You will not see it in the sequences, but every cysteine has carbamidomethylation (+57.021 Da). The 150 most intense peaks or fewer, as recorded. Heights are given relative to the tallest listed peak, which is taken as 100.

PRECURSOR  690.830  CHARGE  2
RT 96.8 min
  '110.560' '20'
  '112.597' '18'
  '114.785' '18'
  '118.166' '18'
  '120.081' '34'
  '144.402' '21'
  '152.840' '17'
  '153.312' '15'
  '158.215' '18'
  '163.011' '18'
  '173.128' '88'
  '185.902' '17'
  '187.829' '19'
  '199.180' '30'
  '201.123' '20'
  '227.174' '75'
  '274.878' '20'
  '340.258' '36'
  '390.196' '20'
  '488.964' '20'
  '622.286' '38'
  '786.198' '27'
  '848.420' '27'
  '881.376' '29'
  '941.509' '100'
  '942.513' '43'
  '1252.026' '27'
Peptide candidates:
* ILSEGMDNCLTK, 0.60
* anything else, 0.40
Neutral mass: 1379.645 Da
Ions assigned: 199.180 a(2) | 227.174 b(2) | 881.376 y(7)

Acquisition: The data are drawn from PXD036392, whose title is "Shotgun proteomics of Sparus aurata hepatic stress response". Taxonomy: Sparus aurata. The peptides result from digestion with trypsin. Instrument: Q Exactive.